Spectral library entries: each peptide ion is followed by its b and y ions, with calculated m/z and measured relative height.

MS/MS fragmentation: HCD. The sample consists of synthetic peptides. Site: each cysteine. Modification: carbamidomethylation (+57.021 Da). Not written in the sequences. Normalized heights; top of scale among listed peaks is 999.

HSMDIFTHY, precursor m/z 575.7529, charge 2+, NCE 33
182.081,"40" "y1"
225.098,"599" "b2"
319.140,"999" "y2"
356.139,"70" "b3"
416.687,"20" "b7²⁺"
420.188,"320" "y3"
463.707,"20" "y7²⁺"
471.166,"320" "b4"
485.216,"200" "b8²⁺"
507.223,"10" "y8²⁺"
567.256,"360" "y4"
584.250,"310" "b5"
680.340,"120" "y5"
731.318,"230" "b6"
795.367,"70" "y6"
832.366,"310" "b7"
926.408,"150" "y7"
1013.440,"290" "y8"

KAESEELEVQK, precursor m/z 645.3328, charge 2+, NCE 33
147.113,"714" "y1"
200.139,"306" "b2"
275.171,"571" "y2"
329.182,"306" "b3"
374.240,"551" "y3"
416.214,"82" "b4"
458.717,"122" "b8²⁺"
503.282,"285" "y4"
545.257,"163" "b5"
616.366,"245" "y5"
674.299,"285" "b6"
745.409,"224" "y6"
787.383,"347" "b7"
874.452,"224" "y7"
916.426,"979" "b8"
961.484,"591" "y8"
1015.494,"714" "b9"
1090.526,"836" "y9"
1143.553,"285" "b10"
1161.563,"999" "y10"

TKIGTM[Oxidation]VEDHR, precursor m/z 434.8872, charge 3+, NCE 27
156.593,"40" "y2²⁺"
175.119,"100" "y1"
214.106,"30" "y3²⁺"
230.150,"320" "b2"
312.178,"669" "y2"
324.673,"70" "b6²⁺"
328.162,"50" "y5²⁺"
343.234,"130" "b3"
374.207,"20" "b7²⁺"
401.679,"110" "y6²⁺"
427.205,"200" "y3"
452.203,"140" "y7²⁺"
480.714,"539" "y8²⁺"
496.242,"140" "b9²⁺"
501.303,"30" "b5"
537.256,"999" "y9²⁺"
556.247,"430" "y4"
601.303,"90" "y10²⁺"
648.339,"130" "b6"
655.316,"300" "y5"
747.407,"30" "b7"
802.351,"60" "y6"
903.399,"10" "y7"
960.420,"70" "y8"